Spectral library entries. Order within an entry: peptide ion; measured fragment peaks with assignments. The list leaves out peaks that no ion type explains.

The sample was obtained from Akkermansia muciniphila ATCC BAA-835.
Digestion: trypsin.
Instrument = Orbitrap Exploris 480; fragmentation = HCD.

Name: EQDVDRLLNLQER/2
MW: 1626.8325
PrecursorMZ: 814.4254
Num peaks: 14
102.055 60 a(1)
158.093 58 y(1)-NH3
175.119 525 y(1)
240.098 62 b(2)-H2O
521.311 536 y(8)(2+)
628.360 385 y(10)(2+)
659.349 91 y(5)
749.896 286 y(12)(2+)
772.429 71 y(6)
805.419 819 parent-H2O(2+)
805.918 999 parent-NH3(2+)
885.520 71 y(7)
1083.542 68 b(9)
1139.615 68 y(9)-NH3
ID confidence: high, 99%

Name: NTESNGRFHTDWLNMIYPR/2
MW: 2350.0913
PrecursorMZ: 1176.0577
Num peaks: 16
175.119 37 y(1)
255.146 40 y(2)-NH3
272.172 70 y(2)
418.208 39 y(3)-NH3
435.236 41 y(3)
759.345 32 b(7)
793.404 31 y(6)
836.878 71 b(14)(2+)
958.940 53 b(16)(2+)
1003.987 139 y(16)(2+)
1040.468 69 b(17)(2+)
1092.563 534 y(8)
1167.059 225 parent-H2O(2+)
1167.547 999 parent-NH3(2+)
1207.585 31 y(9)
1259.540 405 b(11)
ID confidence: high, 99%